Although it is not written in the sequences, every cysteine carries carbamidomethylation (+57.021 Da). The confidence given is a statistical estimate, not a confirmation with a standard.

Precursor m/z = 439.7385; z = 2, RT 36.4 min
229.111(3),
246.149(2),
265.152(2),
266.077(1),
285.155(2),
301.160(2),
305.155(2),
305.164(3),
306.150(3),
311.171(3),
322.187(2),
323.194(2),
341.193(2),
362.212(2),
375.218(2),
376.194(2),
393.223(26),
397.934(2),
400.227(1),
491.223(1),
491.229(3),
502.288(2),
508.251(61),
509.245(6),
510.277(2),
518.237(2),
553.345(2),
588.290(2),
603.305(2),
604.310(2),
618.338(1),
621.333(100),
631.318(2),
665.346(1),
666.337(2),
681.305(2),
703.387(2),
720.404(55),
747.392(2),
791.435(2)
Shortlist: {"SAVIDAFR": 0.99}
Precursor error: -3.8 ppm
Backbone bonds with an ion: 6 of 7
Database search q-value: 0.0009
Organism: Candidatus Lokiarchaeum
Annotation: 305.164 = y(2)-NH3, 311.171 = y(5)++, 322.187 = y(2), 376.194 = y(3)-NH3, 393.223 = y(3), 491.223 = y(4)-NH3, 508.251 = y(4), 604.310 = y(5)-NH3, 621.333 = y(5), 720.404 = y(6), 791.435 = y(7)

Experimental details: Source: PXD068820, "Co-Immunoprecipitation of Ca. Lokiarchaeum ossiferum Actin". Source organism: Candidatus Lokiarchaeum ossiferum. Sample details: material: formaldehyde-crosslinked cell lysate; treatment: anti-Lokiactin antibody pull-down; extract: immunoprecipitation, on-bead digest. Protease used: trypsin. The instrument used was timsTOF HT.